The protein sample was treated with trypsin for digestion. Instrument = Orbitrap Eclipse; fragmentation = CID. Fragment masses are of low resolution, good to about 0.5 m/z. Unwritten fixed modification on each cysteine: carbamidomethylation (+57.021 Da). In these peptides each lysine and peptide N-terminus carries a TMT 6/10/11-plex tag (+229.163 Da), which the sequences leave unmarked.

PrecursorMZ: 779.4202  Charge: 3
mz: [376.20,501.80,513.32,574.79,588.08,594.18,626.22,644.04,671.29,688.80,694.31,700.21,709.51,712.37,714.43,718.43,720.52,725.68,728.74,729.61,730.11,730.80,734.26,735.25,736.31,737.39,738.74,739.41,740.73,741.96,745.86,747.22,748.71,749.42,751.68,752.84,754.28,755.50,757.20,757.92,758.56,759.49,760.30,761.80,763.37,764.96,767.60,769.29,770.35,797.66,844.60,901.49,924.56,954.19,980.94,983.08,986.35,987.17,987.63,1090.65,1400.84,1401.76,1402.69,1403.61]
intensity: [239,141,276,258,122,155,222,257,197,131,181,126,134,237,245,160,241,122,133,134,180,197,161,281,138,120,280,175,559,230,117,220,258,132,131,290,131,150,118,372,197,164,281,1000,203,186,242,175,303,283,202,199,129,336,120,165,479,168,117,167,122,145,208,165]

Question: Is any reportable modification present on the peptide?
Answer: None.

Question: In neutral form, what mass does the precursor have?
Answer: Using (m/z − 1.00728) × 3, the mass is 2335.239 Da.

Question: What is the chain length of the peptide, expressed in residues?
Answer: Residue count: 17.

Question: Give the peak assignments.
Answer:
| m/z | ion |
|---|---|
| 376.20 | y1 |
| 501.80 | y6^2+ |
| 513.32 | y2 |
| 594.18 | b10^2+ |
| 626.22 | y3 |
| 718.43 | b12^2+ |
| 747.22 | y11^2+ |
| 754.28 | y4 |
| 901.49 | y5 |
| 954.19 | y15^2+ |
| 980.94 | b16^2+ |

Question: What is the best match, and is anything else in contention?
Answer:
1. TVPSQTGGETFTFQIHK | 0.90